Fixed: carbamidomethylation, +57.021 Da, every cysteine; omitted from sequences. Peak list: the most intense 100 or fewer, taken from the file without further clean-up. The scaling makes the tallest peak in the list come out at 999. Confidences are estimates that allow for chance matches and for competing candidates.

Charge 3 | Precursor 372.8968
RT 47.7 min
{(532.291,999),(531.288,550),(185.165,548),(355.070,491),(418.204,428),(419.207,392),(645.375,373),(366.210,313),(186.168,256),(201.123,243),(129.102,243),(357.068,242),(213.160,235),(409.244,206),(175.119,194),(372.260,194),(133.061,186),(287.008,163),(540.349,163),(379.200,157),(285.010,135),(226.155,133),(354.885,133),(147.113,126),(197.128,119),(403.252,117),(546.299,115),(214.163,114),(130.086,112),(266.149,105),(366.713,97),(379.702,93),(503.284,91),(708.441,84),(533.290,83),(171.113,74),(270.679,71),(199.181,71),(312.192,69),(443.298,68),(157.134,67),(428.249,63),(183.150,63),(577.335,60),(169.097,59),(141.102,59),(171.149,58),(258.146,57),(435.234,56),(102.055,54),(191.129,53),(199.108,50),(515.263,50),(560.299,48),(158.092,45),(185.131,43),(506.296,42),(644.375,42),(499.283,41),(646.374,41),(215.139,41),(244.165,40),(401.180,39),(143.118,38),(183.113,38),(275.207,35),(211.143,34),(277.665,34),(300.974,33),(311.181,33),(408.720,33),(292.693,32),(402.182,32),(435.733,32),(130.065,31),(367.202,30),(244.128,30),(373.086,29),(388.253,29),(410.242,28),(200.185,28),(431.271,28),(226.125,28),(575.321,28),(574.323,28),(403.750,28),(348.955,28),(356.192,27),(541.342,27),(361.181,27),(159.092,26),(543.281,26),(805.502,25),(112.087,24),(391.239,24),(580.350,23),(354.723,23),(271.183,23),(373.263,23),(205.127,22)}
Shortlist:
  TPLPPAPAPKK | 90%
Error: -1.5 ppm | Bond coverage: 8 of 10 | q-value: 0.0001 | From protein: ADP,ATP carrier protein 2 (PET9, P18239) | Protein positions: 9-19 | Protein's organism: Saccharomyces cerevisiae
Annotation:
mz,ion
129.102,y1-H2O
130.086,y1-NH3
147.113,y1
171.113,a2
199.108,b2
270.679,y5++
271.183,y5++ iso1
275.207,y2
312.192,b3
354.723,y7++
391.239,b4-H2O
403.252,y8++
403.750,y8++ iso1
409.244,b4
443.298,y4
506.296,b5
540.349,y5
577.335,b6
708.441,y7
805.502,y8

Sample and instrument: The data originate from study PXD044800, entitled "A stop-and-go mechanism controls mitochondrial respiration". Sample organism: Saccharomyces cerevisiae. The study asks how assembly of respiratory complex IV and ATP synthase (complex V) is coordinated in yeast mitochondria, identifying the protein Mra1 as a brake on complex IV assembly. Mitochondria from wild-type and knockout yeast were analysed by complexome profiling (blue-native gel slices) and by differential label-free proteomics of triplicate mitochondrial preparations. Sample conditions: material: mitochondria. The sample was digested using trypsin. Instrument = Orbitrap Exploris 480.